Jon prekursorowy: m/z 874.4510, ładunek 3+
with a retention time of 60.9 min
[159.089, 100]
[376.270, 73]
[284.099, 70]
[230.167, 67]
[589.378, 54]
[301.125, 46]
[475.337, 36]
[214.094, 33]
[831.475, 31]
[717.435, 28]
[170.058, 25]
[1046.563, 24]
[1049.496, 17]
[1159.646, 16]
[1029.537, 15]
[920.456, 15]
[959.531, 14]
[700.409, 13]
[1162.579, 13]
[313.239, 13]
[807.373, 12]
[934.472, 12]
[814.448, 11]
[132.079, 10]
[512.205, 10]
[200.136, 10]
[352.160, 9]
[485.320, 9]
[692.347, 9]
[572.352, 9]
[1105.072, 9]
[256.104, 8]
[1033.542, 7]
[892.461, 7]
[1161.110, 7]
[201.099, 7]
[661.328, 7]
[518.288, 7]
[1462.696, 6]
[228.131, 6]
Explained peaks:
y1: 376.270
y2: 475.337
y3: 589.378
y4: 717.435
y5: 831.475
y6: 959.531
y7: 1046.563
y8: 1159.646
y16++: 1161.110
b2: 301.125
b10: 1462.696
y3-NH3: 572.352
y4-NH3: 700.409
y5-NH3: 814.448
y7-NH3: 1029.537
b2-NH3: 284.099
b4-NH3: 512.205
int(NI-CO): 200.136
int(NI): 228.131
int(C[+57.0215]K[+229.1629]): 518.288
int(SSC[+57.0215]K[+229.1629]): 692.347
W immonium: 159.089
cleaved tag: 230.167
Peptide candidates: {"WNIDSSC[+57.0215]K[+229.1629]LELSQNQNVK[+229.1629]": "99%"}
Calculated mass: 2620.3685 Da | Error: -14.2 ppm | Intensity explained: 76% | Source protein: Transferrin receptor protein 1 (Tfrc, Q62351) | Residues: 359-376 | Species: Mus musculus | Neutral mass: 2620.331 Da | Stretches of unproven order: W1-N2, I3-E10

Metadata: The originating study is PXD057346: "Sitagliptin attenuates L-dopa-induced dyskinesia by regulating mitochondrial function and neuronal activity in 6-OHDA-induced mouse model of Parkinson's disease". Origin (species): Mus musculus. Proteolysis: trypsin. Which instrument and fragmentation? Orbitrap Exploris 240 and HCD.